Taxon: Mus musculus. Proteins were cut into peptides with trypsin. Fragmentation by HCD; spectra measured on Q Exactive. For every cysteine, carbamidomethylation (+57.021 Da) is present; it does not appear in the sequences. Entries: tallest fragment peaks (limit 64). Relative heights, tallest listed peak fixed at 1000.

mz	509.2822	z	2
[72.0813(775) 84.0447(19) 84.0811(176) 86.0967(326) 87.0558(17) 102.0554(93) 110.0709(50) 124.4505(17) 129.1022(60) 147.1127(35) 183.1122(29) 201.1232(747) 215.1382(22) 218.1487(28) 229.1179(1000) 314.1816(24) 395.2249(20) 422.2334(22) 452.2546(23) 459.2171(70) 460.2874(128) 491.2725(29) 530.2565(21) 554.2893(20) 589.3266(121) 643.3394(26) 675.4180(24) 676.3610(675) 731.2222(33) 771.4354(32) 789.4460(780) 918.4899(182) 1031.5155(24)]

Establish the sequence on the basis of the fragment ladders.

The precursor ion (m/z 509.2822, charge 2+) has a neutral mass of 1016.550 Da.

y series, read from the C-terminus, beginning at water plus a proton (19.018):
y1 147.1127: +128.0949 = K
y2 218.1487: +71.0360 = A
y? 460.2874: +242.1387 = a gap, perhaps E + L/I, or K + N
y? 589.3266: +129.0392 = E
y? 676.3610: +87.0344 = S
y? 789.4460: +113.0850 = L/I
y? 918.4899: +129.0439 = E
Gap between the last y ion and the whole peptide (MH+): 99.07 = V

The steps fix VELSE[gap 242.1387]AK, where a mass stands for residues that they leave open. Each L may be isoleucine.

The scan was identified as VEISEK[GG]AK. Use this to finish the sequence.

Gap 242.1387 -> K[GG] (242.138)
Peptide mass: 1016.550 Da (calculated).

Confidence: high, 99%
Identified fragments:
147.1127 → y1
218.1487 → y2
460.2874 → y3
589.3266 → y4
676.3610 → y5
789.4460 → y6
395.2249 → y6^2+
918.4899 → y7
229.1179 → b2
129.1022 → y1-H2O
771.4354 → y6-H2O
201.1232 → a2
314.1816 → K[GG]A internal
459.2171 → SEK[GG] internal
530.2565 → SEK[GG]A internal
72.0813 → imm. V
84.0447 → imm. E-H2O
84.0811 → imm. K-NH3
86.0967 → imm. L/I
102.0554 → imm. E